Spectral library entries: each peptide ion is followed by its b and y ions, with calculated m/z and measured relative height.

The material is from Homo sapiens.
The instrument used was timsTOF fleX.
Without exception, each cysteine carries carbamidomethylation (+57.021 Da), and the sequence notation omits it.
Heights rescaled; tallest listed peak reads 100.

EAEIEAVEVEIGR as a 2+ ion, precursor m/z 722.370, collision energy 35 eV
232.140|6(y2) 330.130|67(b3) 345.224|12(y3)
443.214|9(b4) 474.267|23(y4) 572.256|20(b5)
573.336|26(y5) 643.293|21(b6) 702.378|62(y6)
742.362|13(b7) 801.446|60(y7) 871.404|15(b8)
872.484|64(y8) 970.473|6(b9) 1001.526|100(y9)
1099.515|11(b10) 1114.610|21(y10) 1243.653|5(y11)

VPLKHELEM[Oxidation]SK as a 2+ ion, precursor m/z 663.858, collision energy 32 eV
438.307|59(b4) 510.223|100(y4) 704.409|67(b6)
817.493|86(b7) 889.408|86(y7) 946.536|69(b8)
1017.503|54(y8) 1130.587|14(y9)

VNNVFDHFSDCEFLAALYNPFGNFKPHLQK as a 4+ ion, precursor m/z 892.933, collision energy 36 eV
328.162|16(b3) 506.290|24(y8++) 588.259|22(b10++)
622.367|18(y5) 656.862|29(y11++) 668.275|38(b11++)
713.883|47(y12++) 732.796|27(b12++) 750.462|22(y6)
795.415|42(y13++) 806.330|15(b13++) 826.384|12(b7)
851.957|33(y14++) 862.872|25(b14++) 887.475|100(y15++)
897.531|8(y7) 898.391|18(b15++) 922.994|61(y16++)
933.909|23(b16++) 973.453|6(b8) 979.536|27(y17++)
990.451|13(b17++) 1011.573|6(y8) 1053.070|20(y18++)
1068.595|10(y9) 1071.983|18(b18++) 1117.591|20(y19++)
1175.512|5(b10) 1312.716|12(y11) 1335.542|7(b11)
1426.759|6(y12) 1464.585|12(b12) 1611.653|13(b13)

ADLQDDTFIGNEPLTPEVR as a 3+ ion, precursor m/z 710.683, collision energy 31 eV
274.187|8(y2) 300.155|10(b3) 301.169|12(y5++)
403.230|6(y3) 406.237|45(y7++) 428.214|13(b4)
470.759|8(y8++) 500.283|34(y4) 527.780|9(y9++)
543.241|18(b5) 556.291|20(y10++) 601.330|25(y5)
612.833|10(y11++) 658.268|10(b6) 686.367|8(y12++)
714.414|37(y6) 736.891|9(y13++) 759.316|24(b7)
794.404|6(y14++) 811.467|100(y7) 851.918|12(y15++)
906.384|29(b8) 915.947|8(y16++) 940.510|12(y8)
1019.468|19(b9) 1054.553|6(y9) 1076.490|9(b10)
1111.574|20(y10) 1190.532|6(b11) 1224.658|3(y11)
1319.575|10(b12) 1371.727|3(y12) 1529.712|8(b14)
1630.760|6(b15)

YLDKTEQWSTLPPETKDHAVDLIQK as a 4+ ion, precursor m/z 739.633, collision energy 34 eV
439.716|57(b7++) 501.340|16(y4) 519.783|83(y9++)
532.756|72(b8++) 576.272|63(b9++) 616.366|38(y5)
715.435|39(y6) 731.864|41(b12++) 747.402|48(y13++)
750.367|21(b6) 786.472|32(y7) 795.928|100(y14++)
852.470|85(y15++) 878.425|25(b7) 902.994|24(y16++)
946.510|36(y17++) 1038.558|21(y9) 1039.549|14(y18++)
1151.537|23(b9) 1166.653|12(y10) 1252.584|24(b10)
1365.668|17(b11)

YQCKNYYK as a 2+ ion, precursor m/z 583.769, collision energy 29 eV
292.129|45(b2) 310.176|15(y2) 452.160|29(b3)
473.239|14(y3) 587.282|36(y4) 694.298|21(b5)
715.377|37(y5) 857.361|25(b6) 875.408|100(y6)
1003.467|9(y7) 1020.424|10(b7)

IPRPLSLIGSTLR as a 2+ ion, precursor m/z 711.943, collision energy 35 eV
367.245|100(b3) 777.498|59(b7) 846.504|85(y8)
890.582|26(b8) 947.604|66(b9) 959.588|31(y9)
1056.641|31(y10) 1248.767|75(b12)

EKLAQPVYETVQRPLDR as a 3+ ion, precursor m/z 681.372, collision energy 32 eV
258.145|47(b2) 371.229|29(b3) 442.259|17(y7++)
442.266|80(b4) 570.325|37(b5) 638.836|40(y10++)
667.377|45(b6) 736.896|42(y12++) 771.917|20(b13++)
784.442|23(y6) 800.926|85(y13++) 836.444|75(y14++)
892.986|100(y15++) 929.509|37(b8) 934.499|51(b16++)

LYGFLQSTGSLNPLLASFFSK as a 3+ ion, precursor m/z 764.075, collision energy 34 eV
234.145|59(y2) 277.155|77(b2) 308.160|53(y5++)
334.176|36(b3) 381.213|100(y3) 505.289|55(y9++)
528.282|46(y4) 562.311|66(y10++) 594.329|51(b5)
615.314|45(y5) 686.351|76(y6) 722.387|54(b6)
784.920|89(y15++) 799.435|57(y7) 910.467|35(b8)
912.519|42(y8) 967.488|18(b9) 1009.572|51(y9)
1054.520|19(b10) 1089.068|48(y20++) 1123.615|18(y10)
1167.604|35(b11) 1236.699|48(y11) 1281.647|8(b12)

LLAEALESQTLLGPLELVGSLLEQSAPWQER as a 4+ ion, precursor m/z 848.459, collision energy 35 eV
358.180|100(y5++) 393.698|62(y6++) 498.292|54(b5)
611.376|61(b6) 618.299|42(y4) 715.352|58(y5)
722.365|59(y12++) 786.389|43(y6) 873.421|41(y7)
955.509|51(b9) 1001.480|59(y8) 1026.542|76(y18++)
1055.052|43(y19++)

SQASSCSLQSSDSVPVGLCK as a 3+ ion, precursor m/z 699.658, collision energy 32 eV
287.135|28(b3) 307.143|47(y2) 337.189|75(y6++)
420.228|52(y3) 461.199|53(b5) 477.249|46(y4)
576.317|16(y5) 621.230|73(b6) 638.814|48(y12++)
673.370|100(y6) 708.262|25(b7) 738.872|32(y14++)
772.439|16(y7) 821.346|50(b8) 859.471|40(y8)
949.404|15(b9) 974.498|56(y9) 1036.436|29(b10)
1061.530|34(y10) 1148.562|42(y11) 1424.596|19(b14)

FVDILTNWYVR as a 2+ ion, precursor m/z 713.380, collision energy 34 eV
247.144|39(b2) 362.171|75(b3) 437.251|87(y3)
475.255|74(b4) 588.339|40(b5) 623.330|49(y4)
689.387|98(b6) 737.373|46(y5) 838.421|100(y6)
951.505|67(y7) 1064.589|10(y8) 1179.616|37(y9)
1251.641|19(b10)

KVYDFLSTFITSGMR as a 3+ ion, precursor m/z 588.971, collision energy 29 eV
450.213|65(y4) 551.261|100(y5) 653.329|23(b5)
664.345|26(y6) 766.413|39(b6) 811.413|25(y7)
853.445|51(b7) 912.461|36(y8) 954.493|55(b8)
1101.562|29(b9)

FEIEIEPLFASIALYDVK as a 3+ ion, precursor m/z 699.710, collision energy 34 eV
277.118|39(b2) 390.202|64(b3) 519.245|50(b4)
524.271|28(y4) 620.353|65(y11++) 632.329|76(b5)
637.356|61(y5) 668.879|37(y12++) 708.393|51(y6)
733.401|44(y13++) 761.372|33(b6) 821.477|29(y7)
858.424|12(b7) 908.509|100(y8) 911.006|51(y16++)
971.508|50(b8) 979.546|42(y9) 1118.577|13(b9)
1126.614|46(y10) 1276.646|35(b11)